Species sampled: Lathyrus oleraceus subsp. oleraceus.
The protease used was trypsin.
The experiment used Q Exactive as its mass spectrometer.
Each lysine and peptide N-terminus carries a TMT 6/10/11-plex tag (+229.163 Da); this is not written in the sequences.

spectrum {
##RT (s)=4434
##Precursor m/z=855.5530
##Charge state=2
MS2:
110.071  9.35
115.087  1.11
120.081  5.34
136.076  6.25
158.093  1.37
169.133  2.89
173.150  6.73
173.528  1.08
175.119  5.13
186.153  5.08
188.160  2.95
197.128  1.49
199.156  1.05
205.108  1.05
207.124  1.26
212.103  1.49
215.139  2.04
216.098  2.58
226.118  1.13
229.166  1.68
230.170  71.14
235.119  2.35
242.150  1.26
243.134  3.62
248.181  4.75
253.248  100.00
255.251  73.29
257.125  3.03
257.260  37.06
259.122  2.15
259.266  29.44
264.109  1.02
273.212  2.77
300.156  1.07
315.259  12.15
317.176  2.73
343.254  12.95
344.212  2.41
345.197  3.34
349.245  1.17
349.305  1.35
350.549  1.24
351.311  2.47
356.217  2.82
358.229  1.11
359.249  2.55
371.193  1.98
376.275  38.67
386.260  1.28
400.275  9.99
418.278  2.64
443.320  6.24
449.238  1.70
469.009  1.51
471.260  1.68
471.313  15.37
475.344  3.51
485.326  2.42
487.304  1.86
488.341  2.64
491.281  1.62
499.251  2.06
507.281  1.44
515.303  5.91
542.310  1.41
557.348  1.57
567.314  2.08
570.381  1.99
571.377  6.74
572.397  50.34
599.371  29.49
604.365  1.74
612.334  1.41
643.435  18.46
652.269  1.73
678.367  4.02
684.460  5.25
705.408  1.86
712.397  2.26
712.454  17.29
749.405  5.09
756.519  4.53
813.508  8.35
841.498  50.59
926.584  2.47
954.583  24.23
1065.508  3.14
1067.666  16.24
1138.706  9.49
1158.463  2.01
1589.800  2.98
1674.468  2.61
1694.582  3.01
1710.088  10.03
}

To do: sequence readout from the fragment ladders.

The precursor ion at m/z 855.5530 carries charge 2+, so its neutral mass is 1709.091 Da.

Stepping through the y ions from the C-terminus, beginning from water plus a proton (19.018):
y1 376.275: +357.257 = K(+229.16)
y2 475.344: +99.069 = V
y3 572.397: +97.053 = P
y4 643.435: +71.038 = A
y5 756.519: +113.084 = L/I
The whole peptide (MH+) lies 953.58 above the last y ion, matching unidentified residues

The b series goes from the N-terminus, and its starting value is a proton (1.007):
b1 343.254: +342.247 = L/I with the terminal +229.16
b2 400.275: +57.021 = G
b3 471.313: +71.038 = A
b4 599.371: +128.058 = Q
b5 712.454: +113.083 = L/I
b6 841.498: +129.044 = E
b7 954.583: +113.085 = L/I
b8 1067.666: +113.083 = L/I
b9 1138.706: +71.040 = A
Whole peptide (MH+, less water) minus the last b ion: 553.38 = unidentified residues

We match the spectrum to LGAQLEILAPVK, calculated mass 1709.086 Da. Telling L from I takes more than these masses.

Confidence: 0.99
Peaks accounted for:
230.170 intact tag
257.125 int. GAQ
315.259 a1
343.254 b1
356.217 int. LEI
359.249 y1-NH3
371.193 int. QLE
376.275 y1
400.275 b2
443.320 a3
471.313 b3
475.344 y2
571.377 a4
572.397 y3
599.371 b4
643.435 y4
684.460 a5
712.454 b5
756.519 y5
813.508 a6
841.498 b6
926.584 a7
954.583 b7
1067.666 b8
1138.706 b9
1710.088 precursor